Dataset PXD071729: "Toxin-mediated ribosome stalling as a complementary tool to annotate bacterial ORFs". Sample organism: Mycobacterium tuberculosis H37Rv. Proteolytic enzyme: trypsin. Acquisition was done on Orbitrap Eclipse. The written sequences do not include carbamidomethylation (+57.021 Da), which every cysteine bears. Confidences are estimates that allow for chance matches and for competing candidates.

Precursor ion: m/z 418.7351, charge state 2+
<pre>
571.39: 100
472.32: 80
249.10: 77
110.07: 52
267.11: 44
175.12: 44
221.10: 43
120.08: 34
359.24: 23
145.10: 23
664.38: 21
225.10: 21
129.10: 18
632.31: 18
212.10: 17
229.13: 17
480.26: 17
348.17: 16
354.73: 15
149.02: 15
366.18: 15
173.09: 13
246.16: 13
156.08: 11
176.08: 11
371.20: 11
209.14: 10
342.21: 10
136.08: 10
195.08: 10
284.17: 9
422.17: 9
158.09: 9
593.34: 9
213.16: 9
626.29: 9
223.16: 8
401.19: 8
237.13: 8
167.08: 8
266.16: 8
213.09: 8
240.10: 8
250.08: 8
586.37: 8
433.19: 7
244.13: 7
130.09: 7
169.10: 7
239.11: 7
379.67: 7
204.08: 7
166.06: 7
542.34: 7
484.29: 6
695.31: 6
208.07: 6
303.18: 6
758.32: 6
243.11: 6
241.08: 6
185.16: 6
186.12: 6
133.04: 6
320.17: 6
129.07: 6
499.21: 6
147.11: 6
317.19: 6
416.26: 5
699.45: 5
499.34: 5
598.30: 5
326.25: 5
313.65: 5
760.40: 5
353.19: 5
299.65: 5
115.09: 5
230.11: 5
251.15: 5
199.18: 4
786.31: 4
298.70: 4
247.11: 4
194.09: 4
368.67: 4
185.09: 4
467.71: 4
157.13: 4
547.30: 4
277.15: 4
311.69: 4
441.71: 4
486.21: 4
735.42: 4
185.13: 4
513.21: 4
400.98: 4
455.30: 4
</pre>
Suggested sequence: TAALYAAR - 0.99
Molecular formula: C37H61N11O11
Theoretical neutral mass: 835.4552 Da
Error: +0.5 ppm
Intensity explained: 16%
Source protein: Thioredoxin reductase (trxB, P9WHH1)
Protein positions: 28-35
Neutral mass: 835.456 Da
Residues the ladder does not order: none
Ion assignments: y1 at 175.12, y2 at 246.16, y3 at 317.19, y4 at 480.26, y5 at 593.34, y6 at 664.38, y7 at 735.42, b2 at 173.09, b3 at 244.13, y1-NH3 at 158.09, y2-NH3 at 229.13, a2 at 145.10, imm(Y) at 136.08